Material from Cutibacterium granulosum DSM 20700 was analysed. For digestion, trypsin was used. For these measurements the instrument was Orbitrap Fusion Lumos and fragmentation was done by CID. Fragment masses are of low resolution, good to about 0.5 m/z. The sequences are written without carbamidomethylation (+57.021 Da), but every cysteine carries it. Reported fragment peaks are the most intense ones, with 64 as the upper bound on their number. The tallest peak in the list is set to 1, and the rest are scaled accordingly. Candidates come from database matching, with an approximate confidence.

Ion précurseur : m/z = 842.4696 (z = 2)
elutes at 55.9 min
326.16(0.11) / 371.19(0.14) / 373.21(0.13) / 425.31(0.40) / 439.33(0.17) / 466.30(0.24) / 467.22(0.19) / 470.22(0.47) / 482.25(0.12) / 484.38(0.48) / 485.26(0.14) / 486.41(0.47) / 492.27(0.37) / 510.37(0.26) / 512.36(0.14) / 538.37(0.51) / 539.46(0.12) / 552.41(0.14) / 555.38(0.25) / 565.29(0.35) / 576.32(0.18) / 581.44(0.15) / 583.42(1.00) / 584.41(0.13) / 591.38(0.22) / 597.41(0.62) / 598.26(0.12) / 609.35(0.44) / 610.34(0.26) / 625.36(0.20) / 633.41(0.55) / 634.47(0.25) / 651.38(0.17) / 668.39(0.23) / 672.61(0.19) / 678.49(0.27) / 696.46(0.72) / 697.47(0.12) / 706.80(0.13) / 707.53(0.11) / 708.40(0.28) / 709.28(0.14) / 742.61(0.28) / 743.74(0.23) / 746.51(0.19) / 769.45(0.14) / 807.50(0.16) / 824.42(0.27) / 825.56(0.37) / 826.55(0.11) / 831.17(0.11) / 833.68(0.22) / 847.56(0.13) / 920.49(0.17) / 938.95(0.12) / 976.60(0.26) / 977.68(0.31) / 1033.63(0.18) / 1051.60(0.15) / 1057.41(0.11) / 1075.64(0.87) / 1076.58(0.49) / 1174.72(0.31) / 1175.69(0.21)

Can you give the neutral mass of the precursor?
That works out to 1682.925 Da: (m/z − 1.00728) × 2.

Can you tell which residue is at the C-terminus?
Lysine, i.e. K.

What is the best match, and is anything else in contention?
TVATHVVETLGSLATGK
Conf.: high
Not ruled out: none

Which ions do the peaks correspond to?
576.32 (y6), 633.41 (y7), 746.51 (y8), 847.56 (y9), 976.60 (y10), 1075.64 (y11), 538.37 (y11^2+), 1174.72 (y12), 742.61 (y15^2+), 373.21 (b4), 510.37 (b5), 609.35 (b6), 708.40 (b7), 1051.60 (b10), 492.27 (b5-H2O), 591.38 (b6-H2O), 920.49 (b9-H2O), 1033.63 (b10-H2O), 482.25 (a5), 581.44 (a6), 833.68 (prec-H2O^2+), 634.47 (y7 iso1), 709.28 (b7 iso1), 1076.58 (y11 iso1), 1175.69 (y12 iso1)

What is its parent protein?
EcsC family protein (H641_09793, U1G9C7), residues 162 to 178 (other genes whose proteins hold it: 1).

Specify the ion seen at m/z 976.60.
You are looking at y10 at m/z 976.60, which corresponds to the last 10 residues (ETLGSLATGK), charge 1+.

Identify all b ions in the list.
b4, b5, b6, b7 and b10.